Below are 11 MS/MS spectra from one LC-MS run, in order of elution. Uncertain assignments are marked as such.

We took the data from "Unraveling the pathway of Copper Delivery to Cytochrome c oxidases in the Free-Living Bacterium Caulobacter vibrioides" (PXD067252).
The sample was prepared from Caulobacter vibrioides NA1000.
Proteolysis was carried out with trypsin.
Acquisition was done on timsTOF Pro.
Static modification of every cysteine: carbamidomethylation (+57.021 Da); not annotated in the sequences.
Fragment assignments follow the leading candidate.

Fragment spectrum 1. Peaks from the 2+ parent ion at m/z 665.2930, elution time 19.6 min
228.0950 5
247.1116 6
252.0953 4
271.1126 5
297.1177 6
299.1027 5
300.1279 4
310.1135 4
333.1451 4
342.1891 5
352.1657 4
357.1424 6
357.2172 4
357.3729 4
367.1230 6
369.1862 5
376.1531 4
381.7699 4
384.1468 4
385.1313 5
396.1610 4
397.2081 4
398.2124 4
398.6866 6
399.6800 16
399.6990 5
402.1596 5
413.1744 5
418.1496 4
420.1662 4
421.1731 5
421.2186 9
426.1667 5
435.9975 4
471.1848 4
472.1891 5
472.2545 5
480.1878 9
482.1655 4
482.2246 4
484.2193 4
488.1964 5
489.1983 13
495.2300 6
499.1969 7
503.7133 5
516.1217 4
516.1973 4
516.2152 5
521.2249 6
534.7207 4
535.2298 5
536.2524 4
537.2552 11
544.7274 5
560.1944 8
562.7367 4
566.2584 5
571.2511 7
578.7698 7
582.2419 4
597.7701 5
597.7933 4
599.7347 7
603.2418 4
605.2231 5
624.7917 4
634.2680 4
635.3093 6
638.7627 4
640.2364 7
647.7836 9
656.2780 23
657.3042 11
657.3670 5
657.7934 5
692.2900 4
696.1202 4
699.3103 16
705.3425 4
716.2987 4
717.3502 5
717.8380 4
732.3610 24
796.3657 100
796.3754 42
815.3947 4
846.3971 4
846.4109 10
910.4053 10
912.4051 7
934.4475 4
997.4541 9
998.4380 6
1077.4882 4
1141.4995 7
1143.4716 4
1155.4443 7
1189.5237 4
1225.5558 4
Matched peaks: b3-H2O at 228.0950 | b4 at 333.1451 | int(PYN[+0.9840]) at 376.1531 | y6 2+ at 398.6866 | b5-H2O at 402.1596 | b5 at 420.1662 | y3 at 421.2186 | y4-CH4SO at 472.2545 | b6-H2O at 516.1973 | y4 at 536.2524 | y10-NH3 2+ at 562.7367 | y10 2+ at 571.2511 | prec-H2O 2+ at 656.2780 | y5 at 699.3103 | y6 at 796.3657 | y7-CH4SO at 846.4109 | y7 at 910.4053 | y8 at 997.4541 | y10 at 1141.4995 | b11 at 1155.4443
Proposed peptides: {"STGSSNPYN[+0.9840]M[+15.9949]VR": "near certain, 98%"}
Chemical formula: C53H84N16O22S; Calculated monoisotopic mass: 1328.5667 Da; Mass error: +3.6 ppm; Cleavages seen: 8 of 11; Source protein: Small ribosomal subunit protein uS5 (rpsE, B8H4F1); Observed mass: 1328.571 Da

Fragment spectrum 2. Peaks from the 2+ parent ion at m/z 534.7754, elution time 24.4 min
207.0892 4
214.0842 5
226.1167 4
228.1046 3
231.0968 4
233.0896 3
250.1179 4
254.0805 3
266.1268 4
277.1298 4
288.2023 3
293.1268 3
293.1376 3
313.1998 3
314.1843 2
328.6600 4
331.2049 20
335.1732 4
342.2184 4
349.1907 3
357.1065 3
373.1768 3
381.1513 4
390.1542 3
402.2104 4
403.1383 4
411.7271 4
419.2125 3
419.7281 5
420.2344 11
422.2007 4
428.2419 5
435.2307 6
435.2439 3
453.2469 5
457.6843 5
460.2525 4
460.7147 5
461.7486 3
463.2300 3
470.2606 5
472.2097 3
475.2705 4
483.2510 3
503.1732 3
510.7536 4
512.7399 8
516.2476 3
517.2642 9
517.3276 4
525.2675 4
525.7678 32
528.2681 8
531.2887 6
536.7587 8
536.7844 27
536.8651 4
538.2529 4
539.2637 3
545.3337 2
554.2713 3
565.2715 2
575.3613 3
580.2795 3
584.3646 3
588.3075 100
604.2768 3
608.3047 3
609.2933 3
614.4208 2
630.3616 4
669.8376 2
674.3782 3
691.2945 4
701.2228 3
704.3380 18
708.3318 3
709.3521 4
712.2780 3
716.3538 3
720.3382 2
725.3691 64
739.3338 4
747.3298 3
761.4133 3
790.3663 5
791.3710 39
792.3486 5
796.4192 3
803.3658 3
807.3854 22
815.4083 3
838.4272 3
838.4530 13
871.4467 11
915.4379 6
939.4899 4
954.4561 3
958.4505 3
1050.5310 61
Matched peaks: b2 at 231.0968 | y3-H2O at 313.1998 | y3-NH3 at 314.1843 | y3 at 331.2049 | y8 2+ at 419.7281 | y4 at 460.2525 | y9-NH3 2+ at 461.7486 | b4-H2O at 463.2300 | y9 2+ at 470.2606 | prec-H2O 2+ at 525.7678 | y5 at 531.2887 | b5 at 538.2529 | y6 at 588.3075 | b6 at 609.2933 | y7-NH3 at 708.3318 | b7-H2O at 720.3382 | y7 at 725.3691 | y8 at 838.4530 | y9 at 939.4899
Proposed peptides: {"ETLHGAEGVR": "near certain, 99%"}
Chemical formula: C44H73N15O16; Calculated monoisotopic mass: 1067.5360 Da; Mass error: +0.3 ppm; Cleavages seen: 7 of 9; Source protein: Methylglutaconyl-CoA hydratase (CCNA_02251, A0A0H3CA75); Observed mass: 1067.536 Da

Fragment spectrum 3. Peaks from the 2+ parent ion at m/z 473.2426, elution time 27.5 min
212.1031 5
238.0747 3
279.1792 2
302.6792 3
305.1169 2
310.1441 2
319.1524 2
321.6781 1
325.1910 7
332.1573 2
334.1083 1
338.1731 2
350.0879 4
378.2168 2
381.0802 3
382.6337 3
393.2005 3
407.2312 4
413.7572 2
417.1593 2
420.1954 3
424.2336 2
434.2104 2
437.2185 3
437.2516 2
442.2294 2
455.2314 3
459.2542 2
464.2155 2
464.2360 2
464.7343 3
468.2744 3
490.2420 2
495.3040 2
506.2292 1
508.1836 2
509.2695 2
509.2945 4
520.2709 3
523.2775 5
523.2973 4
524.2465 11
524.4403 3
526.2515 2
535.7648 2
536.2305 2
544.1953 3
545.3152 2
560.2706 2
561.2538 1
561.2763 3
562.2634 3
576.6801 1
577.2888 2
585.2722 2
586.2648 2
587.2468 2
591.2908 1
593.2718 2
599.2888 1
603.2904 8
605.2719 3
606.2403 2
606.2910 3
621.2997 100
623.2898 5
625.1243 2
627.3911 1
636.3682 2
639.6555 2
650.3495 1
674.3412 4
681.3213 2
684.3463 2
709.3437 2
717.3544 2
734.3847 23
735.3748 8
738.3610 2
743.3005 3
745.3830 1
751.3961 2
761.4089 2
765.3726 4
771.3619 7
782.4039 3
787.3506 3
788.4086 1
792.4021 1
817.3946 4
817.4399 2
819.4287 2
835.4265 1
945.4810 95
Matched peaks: b2 at 212.1031 | b3 at 325.1910 | y3-NH3 at 420.1954 | y3 at 437.2185 | prec-H2O 2+ at 464.2360 | prec-NH3 2+ at 464.7343 | y4-H2O at 506.2292 | b5 at 509.2695 | y4 at 524.2465 | y5-H2O at 603.2904 | y5 at 621.2997 | y6-NH3 at 717.3544 | y6 at 734.3847 | b7 at 771.3619 | prec at 945.4810
Proposed peptides: {"QT[-18.0106]IPSFDR": "likely, 80%", "another sequence or form": "long shot, 20%"}
Observed mass: 944.471 Da

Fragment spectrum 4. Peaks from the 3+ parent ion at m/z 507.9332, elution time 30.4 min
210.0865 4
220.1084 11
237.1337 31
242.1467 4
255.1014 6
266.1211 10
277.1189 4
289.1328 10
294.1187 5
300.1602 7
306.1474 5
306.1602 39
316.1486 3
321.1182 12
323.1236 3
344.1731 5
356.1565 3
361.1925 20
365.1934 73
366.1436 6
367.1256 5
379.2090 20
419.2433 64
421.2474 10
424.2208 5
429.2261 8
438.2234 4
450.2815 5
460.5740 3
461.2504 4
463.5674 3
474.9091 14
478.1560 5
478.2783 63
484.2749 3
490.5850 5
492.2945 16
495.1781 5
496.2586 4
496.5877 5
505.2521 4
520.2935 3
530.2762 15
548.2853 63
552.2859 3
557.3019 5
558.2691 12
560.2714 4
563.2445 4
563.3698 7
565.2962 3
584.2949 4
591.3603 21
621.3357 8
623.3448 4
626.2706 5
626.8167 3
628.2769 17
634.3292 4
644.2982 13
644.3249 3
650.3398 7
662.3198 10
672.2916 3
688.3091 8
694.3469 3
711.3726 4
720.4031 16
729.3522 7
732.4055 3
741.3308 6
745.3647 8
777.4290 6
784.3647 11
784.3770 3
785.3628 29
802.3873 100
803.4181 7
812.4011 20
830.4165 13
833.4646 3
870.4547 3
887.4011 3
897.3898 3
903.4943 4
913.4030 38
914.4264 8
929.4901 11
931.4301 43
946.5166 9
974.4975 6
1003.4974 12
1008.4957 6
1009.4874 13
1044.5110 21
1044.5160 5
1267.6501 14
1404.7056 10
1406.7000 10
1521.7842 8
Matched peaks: b2 at 237.1337 | y2-NH3 at 289.1328 | y2 at 306.1602 | b3 at 365.1934 | int(HQI) at 379.2090 | y3 at 419.2433 | y11 3+ at 429.2261 | a4 at 450.2815 | b4-NH3 at 461.2504 | y12 3+ at 474.9091 | b4 at 478.2783 | int(QILE) at 484.2749 | int(HQIL) at 492.2945 | y4-H2O at 530.2762 | y4 at 548.2853 | a5 at 563.3698 | b5 at 591.3603 | y11-H2O 2+ at 634.3292 | y5-H2O at 644.3249 | b6 at 720.4031 | y6 at 745.3647 | b7 at 777.4290 | y7-H2O at 784.3770 | y7-NH3 at 785.3628 | y7 at 802.3873 | y8 at 931.4301 | a9 at 946.5166 | b9 at 974.4975 | y9 at 1044.5160 | y11-H2O at 1267.6501 | y12-H2O at 1404.7056 | prec at 1521.7842
Proposed peptides: {"VHQILEGT[-18.0106]NEIMR": "very likely, 90%"}
Chemical formula: C65H108N20O20S; Calculated monoisotopic mass: 1520.7769 Da; Mass error: +0.5 ppm; Cleavages seen: 10 of 12; Source protein: Acyl-CoA dehydrogenase, short-chain specific (CCNA_01412, A0A0H3C6G8); Observed mass: 1520.778 Da

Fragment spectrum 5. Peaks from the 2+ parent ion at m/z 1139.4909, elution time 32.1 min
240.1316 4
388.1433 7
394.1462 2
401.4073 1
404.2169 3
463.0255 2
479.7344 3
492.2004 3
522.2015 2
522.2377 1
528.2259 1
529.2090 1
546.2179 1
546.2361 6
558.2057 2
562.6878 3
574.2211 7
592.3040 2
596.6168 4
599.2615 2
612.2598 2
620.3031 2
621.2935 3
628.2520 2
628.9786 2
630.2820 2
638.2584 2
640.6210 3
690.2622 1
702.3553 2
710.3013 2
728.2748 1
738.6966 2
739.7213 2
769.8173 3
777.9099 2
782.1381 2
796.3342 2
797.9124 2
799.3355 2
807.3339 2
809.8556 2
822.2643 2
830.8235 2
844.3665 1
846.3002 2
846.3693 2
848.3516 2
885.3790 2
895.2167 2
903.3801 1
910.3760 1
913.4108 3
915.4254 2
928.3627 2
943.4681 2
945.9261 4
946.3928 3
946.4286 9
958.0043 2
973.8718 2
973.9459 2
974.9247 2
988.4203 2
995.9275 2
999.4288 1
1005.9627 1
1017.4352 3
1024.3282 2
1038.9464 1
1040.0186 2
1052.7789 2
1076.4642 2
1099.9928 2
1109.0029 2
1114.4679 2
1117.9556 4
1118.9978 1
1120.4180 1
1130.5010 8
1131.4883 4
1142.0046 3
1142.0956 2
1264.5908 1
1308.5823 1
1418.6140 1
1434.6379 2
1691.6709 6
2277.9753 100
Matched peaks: b4 at 388.1433 | y3 at 404.2169 | a5 at 546.2361 | b5 at 574.2211 | y5-H2O at 620.3031 | y5-NH3 at 621.2935 | b7-H2O at 728.2748 | y16-NH3 2+ at 844.3665 | y8 at 913.4108 | b9-H2O at 928.3627 | y17 2+ at 945.9261 | b9 at 946.3928 | b10-H2O at 999.4288 | b10 at 1017.4352 | y19 2+ at 1038.9464 | y9 at 1076.4642 | prec-H2O 2+ at 1130.5010 | b11 at 1131.4883 | b14-H2O at 1418.6140 | prec at 2277.9753
Proposed peptides: {"NSADWN[+0.9840]GVTANAYAGM[+15.9949]AYEQK": "long shot, 25%", "NSADWNGVTAN[+0.9840]AYAGM[+15.9949]AYEQK": "long shot, 5%", "another sequence or form": "likely, 70%"}
Observed mass: 2276.967 Da

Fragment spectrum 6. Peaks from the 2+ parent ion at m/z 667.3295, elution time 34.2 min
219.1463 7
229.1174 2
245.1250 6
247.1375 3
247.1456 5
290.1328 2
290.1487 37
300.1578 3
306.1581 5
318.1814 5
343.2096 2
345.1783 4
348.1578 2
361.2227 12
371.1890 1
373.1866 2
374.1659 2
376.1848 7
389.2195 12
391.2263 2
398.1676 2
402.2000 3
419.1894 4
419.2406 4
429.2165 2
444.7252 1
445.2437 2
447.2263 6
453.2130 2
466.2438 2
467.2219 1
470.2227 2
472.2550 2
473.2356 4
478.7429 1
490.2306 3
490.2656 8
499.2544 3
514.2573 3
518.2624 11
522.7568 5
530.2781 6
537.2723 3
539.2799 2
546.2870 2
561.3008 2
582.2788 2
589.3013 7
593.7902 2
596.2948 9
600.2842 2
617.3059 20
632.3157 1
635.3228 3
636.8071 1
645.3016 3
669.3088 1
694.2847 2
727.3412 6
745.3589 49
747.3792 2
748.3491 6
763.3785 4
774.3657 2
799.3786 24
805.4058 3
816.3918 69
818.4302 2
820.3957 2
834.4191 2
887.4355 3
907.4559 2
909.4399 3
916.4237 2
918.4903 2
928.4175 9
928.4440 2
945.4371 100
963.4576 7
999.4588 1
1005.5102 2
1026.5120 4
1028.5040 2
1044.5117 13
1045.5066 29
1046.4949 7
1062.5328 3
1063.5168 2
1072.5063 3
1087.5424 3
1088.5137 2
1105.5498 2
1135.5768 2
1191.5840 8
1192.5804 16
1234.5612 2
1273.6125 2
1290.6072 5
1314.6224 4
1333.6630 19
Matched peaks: int(VE) at 229.1174 | int(FV) at 247.1456 | b3 at 290.1487 | y2 at 306.1581 | int(AFV) at 318.1814 | a4 at 361.2227 | y6 2+ at 373.1866 | int(FVE) at 376.1848 | b4 at 389.2195 | int(AQSE[-18.0106]) at 398.1676 | y3 at 419.2406 | int(AFVE) at 447.2263 | y8 2+ at 473.2356 | a5 at 490.2656 | y9-NH3 2+ at 514.2573 | b5 at 518.2624 | y9 2+ at 522.7568 | y4 at 530.2781 | a6 at 561.3008 | b6 at 589.3013 | y10 2+ at 596.2948 | y5-NH3 at 600.2842 | y5 at 617.3059 | y6-H2O at 727.3412 | y6 at 745.3589 | y7-NH3 at 799.3786 | y7 at 816.3918 | y8-NH3 at 928.4175 | y8 at 945.4371 | y9-H2O at 1026.5120 | b10 at 1028.5040 | y9 at 1044.5117 | y10 at 1191.5840 | prec at 1333.6630
Proposed peptides: {"AAFVEAQSE[-18.0106]LMR": "likely, 65%", "AAFVEAQS[-18.0106]ELMR": "long shot, 25%"}
Source protein: Small ribosomal subunit protein bS20 (rpsT, B8GWW4); Observed mass: 1332.644 Da

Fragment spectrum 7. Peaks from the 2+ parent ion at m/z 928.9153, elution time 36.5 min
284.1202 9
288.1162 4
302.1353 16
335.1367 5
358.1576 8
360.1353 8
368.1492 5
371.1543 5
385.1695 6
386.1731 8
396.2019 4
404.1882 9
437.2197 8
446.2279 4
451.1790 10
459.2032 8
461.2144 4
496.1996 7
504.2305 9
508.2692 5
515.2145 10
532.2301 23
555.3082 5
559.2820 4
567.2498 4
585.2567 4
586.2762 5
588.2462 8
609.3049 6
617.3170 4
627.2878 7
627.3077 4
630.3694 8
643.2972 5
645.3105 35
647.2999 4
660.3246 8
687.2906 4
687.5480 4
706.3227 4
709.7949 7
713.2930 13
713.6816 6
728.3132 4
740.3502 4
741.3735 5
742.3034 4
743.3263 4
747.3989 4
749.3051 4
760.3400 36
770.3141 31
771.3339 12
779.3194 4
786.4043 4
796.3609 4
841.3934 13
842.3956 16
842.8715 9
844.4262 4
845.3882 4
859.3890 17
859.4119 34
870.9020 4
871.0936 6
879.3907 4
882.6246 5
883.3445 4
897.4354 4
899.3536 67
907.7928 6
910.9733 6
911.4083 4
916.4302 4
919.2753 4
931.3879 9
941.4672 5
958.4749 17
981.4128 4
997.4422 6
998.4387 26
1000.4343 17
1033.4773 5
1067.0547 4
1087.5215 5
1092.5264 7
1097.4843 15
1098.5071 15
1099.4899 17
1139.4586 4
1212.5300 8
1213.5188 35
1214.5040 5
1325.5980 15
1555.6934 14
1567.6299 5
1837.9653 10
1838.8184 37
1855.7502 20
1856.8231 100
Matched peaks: b3-H2O at 284.1202 | b3 at 302.1353 | b4-H2O at 385.1695 | y3 at 437.2197 | a5 at 504.2305 | b5 at 532.2301 | a6 at 617.3170 | b6-H2O at 627.3077 | b6 at 645.3105 | y5 at 713.2930 | b7 at 760.3400 | y6 at 770.3141 | b8-H2O at 841.3934 | y14 2+ at 842.8715 | b8 at 859.4119 | y7 at 899.3536 | b9 at 958.4749 | y8-NH3 at 981.4128 | y8 at 998.4387 | b10 at 1087.5215 | y9 at 1097.4843 | y10 at 1212.5300 | y11 at 1325.5980 | y13 at 1555.6934 | prec at 1856.8231
Proposed peptides: {"TAETELDVVEGM[+15.9949]Q[+0.9840]FDR": "near certain, 98%"}
Chemical formula: C77H121N19O32S; Calculated monoisotopic mass: 1855.8146 Da; Mass error: +0.8 ppm; Cleavages seen: 10 of 15; Source protein: Chaperonin GroEL (groEL, B8H163); Observed mass: 1855.816 Da

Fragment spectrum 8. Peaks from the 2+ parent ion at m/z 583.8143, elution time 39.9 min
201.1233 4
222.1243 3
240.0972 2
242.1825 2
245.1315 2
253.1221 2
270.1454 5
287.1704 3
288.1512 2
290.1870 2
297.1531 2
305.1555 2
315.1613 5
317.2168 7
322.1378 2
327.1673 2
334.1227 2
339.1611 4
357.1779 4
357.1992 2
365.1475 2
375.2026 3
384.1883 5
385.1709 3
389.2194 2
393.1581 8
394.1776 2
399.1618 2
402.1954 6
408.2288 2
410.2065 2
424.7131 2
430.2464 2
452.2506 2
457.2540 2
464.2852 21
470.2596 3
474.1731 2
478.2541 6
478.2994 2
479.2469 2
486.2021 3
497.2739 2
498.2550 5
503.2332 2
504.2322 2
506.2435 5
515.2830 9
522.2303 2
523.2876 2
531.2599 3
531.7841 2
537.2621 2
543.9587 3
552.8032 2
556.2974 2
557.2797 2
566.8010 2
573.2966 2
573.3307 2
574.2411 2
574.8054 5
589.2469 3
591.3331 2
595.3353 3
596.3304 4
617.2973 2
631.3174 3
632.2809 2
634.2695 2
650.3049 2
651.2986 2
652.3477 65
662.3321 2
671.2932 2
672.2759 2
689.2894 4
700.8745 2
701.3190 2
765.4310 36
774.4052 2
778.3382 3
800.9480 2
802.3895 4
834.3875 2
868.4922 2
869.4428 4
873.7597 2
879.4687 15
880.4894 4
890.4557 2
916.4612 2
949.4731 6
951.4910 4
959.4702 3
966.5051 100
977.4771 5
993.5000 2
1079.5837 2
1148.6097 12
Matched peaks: b2 at 201.1233 | b3-H2O at 270.1454 | b3 at 288.1512 | y3 at 317.2168 | b4-H2O at 384.1883 | b4-NH3 at 385.1709 | int(GMFG) at 393.1581 | b4 at 402.1954 | y4 at 464.2852 | b5-H2O at 497.2739 | b5-NH3 at 498.2550 | b5 at 515.2830 | y10-NH3 2+ at 531.7841 | prec-H2O 2+ at 574.8054 | y5 at 595.3353 | y6 at 652.3477 | y7 at 765.4310 | y8 at 879.4687 | y9-NH3 at 949.4731 | y9 at 966.5051 | y10 at 1079.5837
Proposed peptides: {"SISNLGMFGIK": "near certain, 99%"}
Chemical formula: C52H87N13O15S; Calculated monoisotopic mass: 1165.6165 Da; Mass error: -2.1 ppm; Cleavages seen: 8 of 10; Source protein: Acetyltransferase component of pyruvate dehydrogenase complex (CCNA_01803, A0A0H3C893); Observed mass: 1165.614 Da

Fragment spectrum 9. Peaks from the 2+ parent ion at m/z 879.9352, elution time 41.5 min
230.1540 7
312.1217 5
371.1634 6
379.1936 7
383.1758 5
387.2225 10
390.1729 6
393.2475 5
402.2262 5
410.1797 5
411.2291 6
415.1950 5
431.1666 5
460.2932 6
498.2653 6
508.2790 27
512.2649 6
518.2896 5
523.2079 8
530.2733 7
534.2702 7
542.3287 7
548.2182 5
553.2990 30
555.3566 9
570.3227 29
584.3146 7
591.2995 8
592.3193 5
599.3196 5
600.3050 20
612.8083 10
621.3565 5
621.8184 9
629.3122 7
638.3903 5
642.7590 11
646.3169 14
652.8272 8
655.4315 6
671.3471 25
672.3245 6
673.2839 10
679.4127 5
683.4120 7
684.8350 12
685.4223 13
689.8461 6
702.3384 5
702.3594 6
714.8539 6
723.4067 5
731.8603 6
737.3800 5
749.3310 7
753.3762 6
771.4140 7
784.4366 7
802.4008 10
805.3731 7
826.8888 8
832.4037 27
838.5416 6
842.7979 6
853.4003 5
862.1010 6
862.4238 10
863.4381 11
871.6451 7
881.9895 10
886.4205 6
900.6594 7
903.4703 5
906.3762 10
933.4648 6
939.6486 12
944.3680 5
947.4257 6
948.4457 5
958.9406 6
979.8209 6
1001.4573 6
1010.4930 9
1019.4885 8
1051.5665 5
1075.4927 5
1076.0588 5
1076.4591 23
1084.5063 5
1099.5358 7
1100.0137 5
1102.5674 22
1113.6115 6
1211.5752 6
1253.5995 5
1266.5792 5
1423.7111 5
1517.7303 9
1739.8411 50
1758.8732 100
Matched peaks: a5 at 542.3287 | b5-NH3 at 553.2990 | b5 at 570.3227 | y6 at 646.3169 | b6 at 683.4120 | y7 at 832.4037 | y8 at 947.4257 | y9 at 1076.4591 | y13 at 1517.7303 | prec at 1758.8732
Proposed peptides: {"QITNLLEDWQ[+0.9840]QGGQK": "long shot, 25%", "QITNLLEDWQQ[+0.9840]GGQK": "long shot, 20%", "QITNLLEDWQQGGQ[+0.9840]K": "long shot, 20%", "another sequence or form": "long shot, 35%"}
Observed mass: 1757.856 Da

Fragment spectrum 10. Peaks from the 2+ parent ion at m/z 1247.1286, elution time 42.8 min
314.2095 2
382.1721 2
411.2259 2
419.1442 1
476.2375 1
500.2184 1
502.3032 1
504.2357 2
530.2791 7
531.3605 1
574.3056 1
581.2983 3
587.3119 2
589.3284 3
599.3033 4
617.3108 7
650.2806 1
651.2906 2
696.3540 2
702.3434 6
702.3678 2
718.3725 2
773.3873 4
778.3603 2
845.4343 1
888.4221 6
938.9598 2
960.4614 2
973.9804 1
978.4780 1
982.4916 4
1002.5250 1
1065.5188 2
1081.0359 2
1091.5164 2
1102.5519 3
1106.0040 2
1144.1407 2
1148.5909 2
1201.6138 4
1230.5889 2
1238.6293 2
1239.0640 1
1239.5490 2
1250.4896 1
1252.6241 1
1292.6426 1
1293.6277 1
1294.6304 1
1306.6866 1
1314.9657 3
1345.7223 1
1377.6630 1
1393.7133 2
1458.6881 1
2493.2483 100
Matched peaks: int(SLL) at 314.2095 | b5 at 530.2791 | b6-H2O at 599.3033 | b6 at 617.3108 | b7-H2O at 696.3540 | y6 at 702.3434 | y7 at 773.3873 | y8 at 888.4221 | y17 2+ at 938.9598 | b9-H2O at 960.4614 | y18-NH3 2+ at 973.9804 | b9 at 978.4780 | y18 2+ at 982.4916 | b10 at 1065.5188 | y10 at 1102.5519 | y11 at 1201.6138 | prec-NH3 2+ at 1238.6293 | b12 at 1292.6426 | prec at 2493.2483
Proposed peptides: {"TDSLLSPYTSNIVTLDANN[+0.9840]NIAR": "long shot, 30%", "TDSLLSPYTSNIVTLDANNN[+0.9840]IAR": "long shot, 25%", "TDSLLSPYTSNIVTLDAN[+0.9840]NNIAR": "long shot, 25%", "another sequence or form": "long shot, 20%"}
Source protein: TonB-dependent receptor (CCNA_03248, A0A0H3CB68); Observed mass: 2492.243 Da

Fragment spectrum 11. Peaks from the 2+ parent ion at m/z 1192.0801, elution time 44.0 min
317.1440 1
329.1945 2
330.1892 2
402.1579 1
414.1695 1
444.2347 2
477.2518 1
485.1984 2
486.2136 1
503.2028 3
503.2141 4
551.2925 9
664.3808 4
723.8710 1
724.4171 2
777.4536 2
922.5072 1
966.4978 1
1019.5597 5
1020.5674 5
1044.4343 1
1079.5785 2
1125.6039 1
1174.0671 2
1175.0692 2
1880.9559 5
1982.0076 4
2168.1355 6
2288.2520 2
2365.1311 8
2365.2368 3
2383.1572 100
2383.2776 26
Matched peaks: b5 at 402.1579 | b6-H2O at 485.1984 | b6 at 503.2141 | y4 at 551.2925 | y5 at 664.3808 | y6 at 777.4536 | b11 at 1044.4343 | y9 at 1125.6039 | y16 at 1880.9559 | y17 at 1982.0076 | prec at 2383.1572
Proposed peptides: {"SGADATPNSQDTINSFLINVYR": "very likely, 90%"}
Chemical formula: C102H159N29O37; Calculated monoisotopic mass: 2382.1452 Da; Mass error: +0.2 ppm; Cleavages seen: 7 of 21; Source protein: TonB-dependent outer membrane receptor (CCNA_01034, A0A0H3C8G9); Observed mass: 2382.146 Da